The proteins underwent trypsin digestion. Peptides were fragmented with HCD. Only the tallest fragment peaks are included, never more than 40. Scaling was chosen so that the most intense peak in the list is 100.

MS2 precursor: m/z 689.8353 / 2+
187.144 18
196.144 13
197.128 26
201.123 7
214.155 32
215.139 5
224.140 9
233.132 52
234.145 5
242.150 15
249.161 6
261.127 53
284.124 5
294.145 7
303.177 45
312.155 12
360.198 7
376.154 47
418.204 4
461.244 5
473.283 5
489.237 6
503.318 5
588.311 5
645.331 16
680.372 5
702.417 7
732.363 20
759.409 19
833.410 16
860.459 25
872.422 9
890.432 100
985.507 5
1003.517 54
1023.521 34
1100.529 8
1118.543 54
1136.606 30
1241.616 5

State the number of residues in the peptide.
14 residues long.

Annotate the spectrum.
b2-CH4SO (197.13) | a2 (233.13) | b2 (261.13) | y3 (303.18) | b3-CH4SO (312.16) | b3 (376.15) | y4 (418.20) | a4 (461.24) | b4 (489.24) | y6 (588.31) | y7 (645.33) | y8 (732.36) | y9 (833.41) | y10-H2O (872.42) | y10 (890.43) | y11-H2O (985.51) | y11 (1003.52) | y12-H2O (1100.53) | y12 (1118.54)

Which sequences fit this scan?
- M(+15.99)LDIGTSGGLDGAR (99%)